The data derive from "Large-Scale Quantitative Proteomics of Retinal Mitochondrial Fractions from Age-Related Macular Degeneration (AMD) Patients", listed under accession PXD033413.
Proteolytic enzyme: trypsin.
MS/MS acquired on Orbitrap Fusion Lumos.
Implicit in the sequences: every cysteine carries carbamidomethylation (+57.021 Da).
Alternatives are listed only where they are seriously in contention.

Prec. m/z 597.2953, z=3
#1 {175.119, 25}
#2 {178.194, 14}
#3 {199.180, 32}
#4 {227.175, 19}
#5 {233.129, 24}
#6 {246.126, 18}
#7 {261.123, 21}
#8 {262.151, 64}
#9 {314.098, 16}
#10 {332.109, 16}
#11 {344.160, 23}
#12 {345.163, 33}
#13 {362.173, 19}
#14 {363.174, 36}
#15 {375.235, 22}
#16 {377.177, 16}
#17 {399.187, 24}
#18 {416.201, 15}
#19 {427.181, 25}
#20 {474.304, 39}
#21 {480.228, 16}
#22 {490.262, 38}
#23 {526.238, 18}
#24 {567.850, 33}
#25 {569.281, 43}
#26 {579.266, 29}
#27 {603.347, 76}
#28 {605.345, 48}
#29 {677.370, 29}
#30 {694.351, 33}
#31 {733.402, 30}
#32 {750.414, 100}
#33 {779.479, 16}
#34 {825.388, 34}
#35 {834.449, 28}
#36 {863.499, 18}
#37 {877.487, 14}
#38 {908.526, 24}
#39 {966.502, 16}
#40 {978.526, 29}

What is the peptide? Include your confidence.
TIHGVGEMMTQMVLSR, probability 99%

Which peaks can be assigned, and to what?
175.119 is y1; 262.151 is y2; 375.235 is y3; 474.304 is y4; 605.345 is y5; 694.351 is b7; 733.402 is y6; 825.388 is b8; 834.449 is y7
Likely co-fragmented peptide: ESDLFLLDSR (2+), giving 332.109 is b3; 377.177 is y3; 490.262 is y4; 603.347 is y5; 750.414 is y6; 863.499 is y7; 978.526 is y8